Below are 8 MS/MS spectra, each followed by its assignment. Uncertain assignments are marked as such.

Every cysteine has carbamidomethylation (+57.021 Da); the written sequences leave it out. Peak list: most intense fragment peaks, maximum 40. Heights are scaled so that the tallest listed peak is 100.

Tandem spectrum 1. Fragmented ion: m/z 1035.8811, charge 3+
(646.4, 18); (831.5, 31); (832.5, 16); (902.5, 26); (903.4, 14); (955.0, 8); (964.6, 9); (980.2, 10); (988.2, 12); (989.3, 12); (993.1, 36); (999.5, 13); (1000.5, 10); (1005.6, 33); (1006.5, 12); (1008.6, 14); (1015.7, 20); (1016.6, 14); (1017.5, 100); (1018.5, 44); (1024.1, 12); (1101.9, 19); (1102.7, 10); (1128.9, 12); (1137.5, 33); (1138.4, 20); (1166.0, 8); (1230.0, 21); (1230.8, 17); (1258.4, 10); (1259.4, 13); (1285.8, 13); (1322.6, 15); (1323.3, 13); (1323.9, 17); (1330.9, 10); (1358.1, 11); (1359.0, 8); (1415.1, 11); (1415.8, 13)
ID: RLTDAQIELFLLDWSSSLIAGQGQANTR selected as M+2 (fair) or RLTDAQ(deam)IELFLLDWSSSLIAGQGQANTR selected as M+1 (speculative)
Deamidation and a 13C precursor both add about 1 Da.
Species: Chlamydomonas reinhardtii
Interpreted peaks under the best match:
(646.4, 18) <y6>; (831.5, 31) <y8>; (832.5, 16) <y8 M+1>; (902.5, 26) <y9>; (903.4, 14) <y9 M+1>; (955.0, 8) <unknown>; (964.6, 9) <unknown>; (980.2, 10) <unknown>; (988.2, 12) <unknown>; (989.3, 12) <unknown>; (993.1, 36) <unknown>; (999.5, 13) <unknown>; (1000.5, 10) <unknown>; (1005.6, 33) <unknown>; (1006.5, 12) <unknown>; (1008.6, 14) <unknown>; (1015.7, 20) <y10>; (1016.6, 14) <y10 M+1>; (1017.5, 100) <unknown>; (1018.5, 44) <unknown>; (1024.1, 12) <unknown>; (1101.9, 19) <b19++>; (1102.7, 10) <unknown>; (1128.9, 12) <unknown>; (1137.5, 33) <b20++>; (1138.4, 20) <unknown>; (1166.0, 8) <b21++>; (1230.0, 21) <b22++>; (1230.8, 17) <unknown>; (1258.4, 10) <b23++>; (1259.4, 13) <unknown>; (1285.8, 13) <y13-NH3>; (1322.6, 15) <b24++>; (1323.3, 13) <unknown>; (1323.9, 17) <unknown>; (1330.9, 10) <unknown>; (1358.1, 11) <b25++ or y25-H2O++>; (1359.0, 8) <unknown>; (1415.1, 11) <b26++>; (1415.8, 13) <unknown>

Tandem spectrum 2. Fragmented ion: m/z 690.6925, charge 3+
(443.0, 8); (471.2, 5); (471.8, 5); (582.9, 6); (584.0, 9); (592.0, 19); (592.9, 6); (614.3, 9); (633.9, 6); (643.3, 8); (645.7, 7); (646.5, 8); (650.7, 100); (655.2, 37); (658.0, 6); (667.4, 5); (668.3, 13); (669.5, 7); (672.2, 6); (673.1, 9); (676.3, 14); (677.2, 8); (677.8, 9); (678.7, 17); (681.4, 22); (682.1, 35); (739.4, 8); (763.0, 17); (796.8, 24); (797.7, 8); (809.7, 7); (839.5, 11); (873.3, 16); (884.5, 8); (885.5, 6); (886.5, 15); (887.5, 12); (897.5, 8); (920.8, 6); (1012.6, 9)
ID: LPPPPAGQQPGSGPSGPGGAVSR selected as M+2 (tentative)
Interpreted peaks:
(443.0, 8) <y10++>; (471.2, 5) <unknown>; (471.8, 5) <unknown>; (582.9, 6) <y14-H2O++>; (584.0, 9) <b13-H2O++>; (592.0, 19) <y14++>; (592.9, 6) <unknown>; (614.3, 9) <unknown>; (633.9, 6) <unknown>; (643.3, 8) <y7>; (645.7, 7) <unknown>; (646.5, 8) <unknown>; (650.7, 100) <unknown>; (655.2, 37) <unknown>; (658.0, 6) <unknown>; (667.4, 5) <unknown>; (668.3, 13) <unknown>; (669.5, 7) <unknown>; (672.2, 6) <unknown>; (673.1, 9) <unknown>; (676.3, 14) <unknown>; (677.2, 8) <unknown>; (677.8, 9) <unknown>; (678.7, 17) <unknown>; (681.4, 22) <unknown>; (682.1, 35) <unknown>; (739.4, 8) <unknown>; (763.0, 17) <unknown>; (796.8, 24) <unknown>; (797.7, 8) <unknown>; (809.7, 7) <unknown>; (839.5, 11) <unknown>; (873.3, 16) <unknown>; (884.5, 8) <y10>; (885.5, 6) <unknown>; (886.5, 15) <b9>; (887.5, 12) <unknown>; (897.5, 8) <unknown>; (920.8, 6) <unknown>; (1012.6, 9) <unknown>

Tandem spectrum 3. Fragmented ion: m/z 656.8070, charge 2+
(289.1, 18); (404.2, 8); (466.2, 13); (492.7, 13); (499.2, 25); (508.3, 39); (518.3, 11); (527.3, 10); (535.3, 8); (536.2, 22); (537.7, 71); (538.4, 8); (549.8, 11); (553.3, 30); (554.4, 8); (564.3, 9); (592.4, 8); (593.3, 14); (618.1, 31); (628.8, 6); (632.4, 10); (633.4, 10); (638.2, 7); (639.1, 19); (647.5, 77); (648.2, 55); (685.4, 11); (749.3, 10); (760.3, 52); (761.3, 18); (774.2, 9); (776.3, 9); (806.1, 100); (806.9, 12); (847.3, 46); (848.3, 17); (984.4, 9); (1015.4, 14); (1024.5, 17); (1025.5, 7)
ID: AGLSHSPVCN(deam)GGR (firm)
Molecular formula: C52H85N19O19S
Interpreted peaks:
(289.1, 18) <y3>; (404.2, 8) <y4>; (466.2, 13) <b5>; (492.7, 13) <y9++>; (499.2, 25) <unknown>; (508.3, 39) <unknown>; (518.3, 11) <unknown>; (527.3, 10) <unknown>; (535.3, 8) <b6-H2O>; (536.2, 22) <y10++ or b6-NH3>; (537.7, 71) <unknown>; (538.4, 8) <unknown>; (549.8, 11) <unknown>; (553.3, 30) <b6>; (554.4, 8) <b6 M+1>; (564.3, 9) <y5>; (592.4, 8) <unknown>; (593.3, 14) <unknown>; (618.1, 31) <unknown>; (628.8, 6) <unknown>; (632.4, 10) <unknown>; (633.4, 10) <unknown>; (638.2, 7) <unknown>; (639.1, 19) <unknown>; (647.5, 77) <p-H2O++>; (648.2, 55) <unknown>; (685.4, 11) <unknown>; (749.3, 10) <b8>; (760.3, 52) <y7>; (761.3, 18) <y7 M+1>; (774.2, 9) <unknown>; (776.3, 9) <unknown>; (806.1, 100) <unknown>; (806.9, 12) <unknown>; (847.3, 46) <y8>; (848.3, 17) <y8 M+1>; (984.4, 9) <y9>; (1015.4, 14) <unknown>; (1024.5, 17) <b10>; (1025.5, 7) <b10 M+1>

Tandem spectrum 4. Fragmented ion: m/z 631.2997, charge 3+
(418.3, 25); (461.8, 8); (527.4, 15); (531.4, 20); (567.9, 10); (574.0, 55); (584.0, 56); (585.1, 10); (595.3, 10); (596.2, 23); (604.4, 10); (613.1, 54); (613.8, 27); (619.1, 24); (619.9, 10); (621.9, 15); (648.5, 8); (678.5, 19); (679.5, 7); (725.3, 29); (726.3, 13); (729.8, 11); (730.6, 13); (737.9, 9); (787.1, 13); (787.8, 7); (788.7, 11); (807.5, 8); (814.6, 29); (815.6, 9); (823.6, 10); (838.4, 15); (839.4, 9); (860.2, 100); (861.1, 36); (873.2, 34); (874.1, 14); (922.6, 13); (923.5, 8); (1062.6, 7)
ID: GDPYYELMDEFLTAVK selected as M+1 (firm)
Molecular formula: C87H127N17O28S
Species: Chlamydomonas reinhardtii
Interpreted peaks:
(418.3, 25) <y4>; (461.8, 8) <y8++>; (527.4, 15) <y9++>; (531.4, 20) <y5>; (567.9, 10) <unknown>; (574.0, 55) <unknown>; (584.0, 56) <y10++>; (585.1, 10) <unknown>; (595.3, 10) <unknown>; (596.2, 23) <b5>; (604.4, 10) <unknown>; (613.1, 54) <unknown>; (613.8, 27) <unknown>; (619.1, 24) <unknown>; (619.9, 10) <unknown>; (621.9, 15) <unknown>; (648.5, 8) <y11++>; (678.5, 19) <y6>; (679.5, 7) <y6 M+1>; (725.3, 29) <b6>; (726.3, 13) <b6 M+1>; (729.8, 11) <y12++>; (730.6, 13) <unknown>; (737.9, 9) <unknown>; (787.1, 13) <unknown>; (787.8, 7) <unknown>; (788.7, 11) <unknown>; (807.5, 8) <y7>; (814.6, 29) <b14-H2O++>; (815.6, 9) <unknown>; (823.6, 10) <b14++>; (838.4, 15) <b7>; (839.4, 9) <b7 M+1>; (860.2, 100) <y14++>; (861.1, 36) <unknown>; (873.2, 34) <b15++>; (874.1, 14) <unknown>; (922.6, 13) <y8>; (923.5, 8) <y8 M+1>; (1062.6, 7) <unknown>

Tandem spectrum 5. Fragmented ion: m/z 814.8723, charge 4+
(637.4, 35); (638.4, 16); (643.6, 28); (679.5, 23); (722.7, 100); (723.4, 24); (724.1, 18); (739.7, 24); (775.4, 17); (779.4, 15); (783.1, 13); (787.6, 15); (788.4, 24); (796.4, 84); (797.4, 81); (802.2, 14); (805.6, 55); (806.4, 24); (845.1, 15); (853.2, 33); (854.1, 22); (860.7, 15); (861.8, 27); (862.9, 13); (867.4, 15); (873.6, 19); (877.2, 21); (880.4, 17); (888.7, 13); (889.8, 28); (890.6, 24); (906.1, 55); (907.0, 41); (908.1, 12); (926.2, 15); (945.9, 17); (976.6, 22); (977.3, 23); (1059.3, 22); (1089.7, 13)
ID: IN(deam)GPDMSQFEDEDANFSAPVEHSVPAPQPK selected as M+2 (fair) or INGPDMSQFEDEDAN(deam)FSAPVEHSVPAPQPK selected as M+2 (speculative) or INGPDMSQFEDEDANFSAPVEHSVPAPQ(deam)PK selected as M+2 (speculative)
Species: Chlamydomonas reinhardtii
Interpreted peaks under the best match:
(637.4, 35) <y6>; (638.4, 16) <y6 M+1>; (643.6, 28) <unknown>; (679.5, 23) <unknown>; (722.7, 100) <y14++>; (723.4, 24) <unknown>; (724.1, 18) <unknown>; (739.7, 24) <unknown>; (775.4, 17) <unknown>; (779.4, 15) <unknown>; (783.1, 13) <unknown>; (787.6, 15) <unknown>; (788.4, 24) <unknown>; (796.4, 84) <y15++>; (797.4, 81) <unknown>; (802.2, 14) <unknown>; (805.6, 55) <unknown>; (806.4, 24) <unknown>; (845.1, 15) <unknown>; (853.2, 33) <y16++>; (854.1, 22) <unknown>; (860.7, 15) <unknown>; (861.8, 27) <unknown>; (862.9, 13) <unknown>; (867.4, 15) <unknown>; (873.6, 19) <unknown>; (877.2, 21) <unknown>; (880.4, 17) <unknown>; (888.7, 13) <y17++>; (889.8, 28) <unknown>; (890.6, 24) <unknown>; (906.1, 55) <unknown>; (907.0, 41) <unknown>; (908.1, 12) <unknown>; (926.2, 15) <unknown>; (945.9, 17) <y18++>; (976.6, 22) <unknown>; (977.3, 23) <unknown>; (1059.3, 22) <unknown>; (1089.7, 13) <y10>

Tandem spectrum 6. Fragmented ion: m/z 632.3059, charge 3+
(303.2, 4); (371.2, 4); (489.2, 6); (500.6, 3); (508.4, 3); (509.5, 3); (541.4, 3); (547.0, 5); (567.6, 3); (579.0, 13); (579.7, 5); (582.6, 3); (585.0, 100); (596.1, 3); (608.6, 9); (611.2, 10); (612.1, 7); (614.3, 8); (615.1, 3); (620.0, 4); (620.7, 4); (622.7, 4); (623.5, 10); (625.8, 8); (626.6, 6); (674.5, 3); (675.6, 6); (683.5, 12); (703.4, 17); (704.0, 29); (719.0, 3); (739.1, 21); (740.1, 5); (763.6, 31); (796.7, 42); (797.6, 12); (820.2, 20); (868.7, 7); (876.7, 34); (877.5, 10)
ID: AACDAGQSPSEFVEGLKK selected as M+1 (good)
Molecular formula: C80H128N22O29S
Species: Chlamydomonas reinhardtii
Interpreted peaks:
(303.2, 4) <b3>; (371.2, 4) <unknown>; (489.2, 6) <b5>; (500.6, 3) <unknown>; (508.4, 3) <unknown>; (509.5, 3) <unknown>; (541.4, 3) <unknown>; (547.0, 5) <unknown>; (567.6, 3) <y10++>; (579.0, 13) <unknown>; (579.7, 5) <unknown>; (582.6, 3) <unknown>; (585.0, 100) <y16+++>; (596.1, 3) <unknown>; (608.6, 9) <y17+++>; (611.2, 10) <y11++ or b12++>; (612.1, 7) <unknown>; (614.3, 8) <unknown>; (615.1, 3) <unknown>; (620.0, 4) <unknown>; (620.7, 4) <unknown>; (622.7, 4) <unknown>; (623.5, 10) <unknown>; (625.8, 8) <unknown>; (626.6, 6) <unknown>; (674.5, 3) <unknown>; (675.6, 6) <unknown>; (683.5, 12) <unknown>; (703.4, 17) <y13++>; (704.0, 29) <unknown>; (719.0, 3) <unknown>; (739.1, 21) <y14++>; (740.1, 5) <unknown>; (763.6, 31) <unknown>; (796.7, 42) <y15++>; (797.6, 12) <unknown>; (820.2, 20) <unknown>; (868.7, 7) <unknown>; (876.7, 34) <y16++>; (877.5, 10) <unknown>

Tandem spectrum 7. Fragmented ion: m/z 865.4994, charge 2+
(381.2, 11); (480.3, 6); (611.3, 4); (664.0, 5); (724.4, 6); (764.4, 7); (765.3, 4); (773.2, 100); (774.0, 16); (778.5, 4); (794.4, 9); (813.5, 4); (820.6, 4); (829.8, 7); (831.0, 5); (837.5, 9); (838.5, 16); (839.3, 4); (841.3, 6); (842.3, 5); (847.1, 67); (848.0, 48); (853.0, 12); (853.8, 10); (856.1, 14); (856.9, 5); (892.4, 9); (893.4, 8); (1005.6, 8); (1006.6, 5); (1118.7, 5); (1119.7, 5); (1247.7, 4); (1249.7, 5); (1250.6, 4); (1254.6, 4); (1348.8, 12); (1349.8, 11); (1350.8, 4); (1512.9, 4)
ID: AIPSLELINNALVYAK selected as M+1 (firm)
Molecular formula: C80H133N19O23
Species: Chlamydomonas reinhardtii
Interpreted peaks:
(381.2, 11) <y3>; (480.3, 6) <y4>; (611.3, 4) <b6>; (664.0, 5) <unknown>; (724.4, 6) <b7>; (764.4, 7) <unknown>; (765.3, 4) <unknown>; (773.2, 100) <y14++>; (774.0, 16) <unknown>; (778.5, 4) <y7>; (794.4, 9) <unknown>; (813.5, 4) <unknown>; (820.6, 4) <unknown>; (829.8, 7) <y15++>; (831.0, 5) <unknown>; (837.5, 9) <b8>; (838.5, 16) <unknown>; (839.3, 4) <unknown>; (841.3, 6) <unknown>; (842.3, 5) <unknown>; (847.1, 67) <unknown>; (848.0, 48) <unknown>; (853.0, 12) <unknown>; (853.8, 10) <unknown>; (856.1, 14) <p-H2O++>; (856.9, 5) <unknown>; (892.4, 9) <y8>; (893.4, 8) <unknown>; (1005.6, 8) <y9>; (1006.6, 5) <y9 M+1>; (1118.7, 5) <unknown>; (1119.7, 5) <unknown>; (1247.7, 4) <y11>; (1249.7, 5) <b12>; (1250.6, 4) <b12 M+1>; (1254.6, 4) <unknown>; (1348.8, 12) <b13>; (1349.8, 11) <b13 M+1>; (1350.8, 4) <unknown>; (1512.9, 4) <unknown>

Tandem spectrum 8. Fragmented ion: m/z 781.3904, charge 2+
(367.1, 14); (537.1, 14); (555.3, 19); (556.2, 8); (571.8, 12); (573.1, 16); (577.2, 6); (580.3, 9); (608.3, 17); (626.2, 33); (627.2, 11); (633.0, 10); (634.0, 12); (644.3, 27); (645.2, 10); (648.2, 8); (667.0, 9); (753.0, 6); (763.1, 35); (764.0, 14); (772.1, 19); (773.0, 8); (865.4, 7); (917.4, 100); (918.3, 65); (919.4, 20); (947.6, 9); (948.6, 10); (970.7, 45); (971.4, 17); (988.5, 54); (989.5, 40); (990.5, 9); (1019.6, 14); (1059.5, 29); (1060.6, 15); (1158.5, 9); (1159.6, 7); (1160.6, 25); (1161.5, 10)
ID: EVATTAAPTAAAMEAR selected as M+1 (good)
Molecular formula: C64H109N19O24S
Species: Chlamydomonas reinhardtii
Interpreted peaks:
(367.1, 14) <unknown>; (537.1, 14) <unknown>; (555.3, 19) <b6-H2O>; (556.2, 8) <unknown>; (571.8, 12) <unknown>; (573.1, 16) <b6>; (577.2, 6) <y5>; (580.3, 9) <unknown>; (608.3, 17) <unknown>; (626.2, 33) <b7-H2O>; (627.2, 11) <b7-H2O M+1>; (633.0, 10) <unknown>; (634.0, 12) <unknown>; (644.3, 27) <b7>; (645.2, 10) <b7 M+1>; (648.2, 8) <y6>; (667.0, 9) <y14++>; (753.0, 6) <unknown>; (763.1, 35) <unknown>; (764.0, 14) <unknown>; (772.1, 19) <p-H2O++>; (773.0, 8) <unknown>; (865.4, 7) <unknown>; (917.4, 100) <y9>; (918.3, 65) <y9 M+1>; (919.4, 20) <unknown>; (947.6, 9) <unknown>; (948.6, 10) <unknown>; (970.7, 45) <unknown>; (971.4, 17) <unknown>; (988.5, 54) <y10>; (989.5, 40) <y10 M+1>; (990.5, 9) <unknown>; (1019.6, 14) <unknown>; (1059.5, 29) <y11>; (1060.6, 15) <y11 M+1>; (1158.5, 9) <unknown>; (1159.6, 7) <unknown>; (1160.6, 25) <y12>; (1161.5, 10) <y12 M+1>

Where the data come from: The sample was obtained from Chlamydomonas reinhardtii. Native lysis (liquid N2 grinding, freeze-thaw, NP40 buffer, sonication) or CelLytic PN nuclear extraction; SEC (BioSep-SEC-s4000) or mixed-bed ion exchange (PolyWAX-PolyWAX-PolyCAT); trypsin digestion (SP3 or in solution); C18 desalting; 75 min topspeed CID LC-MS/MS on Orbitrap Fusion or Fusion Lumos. Digestion protease: trypsin. Fragment tolerance: 0.5 m/z.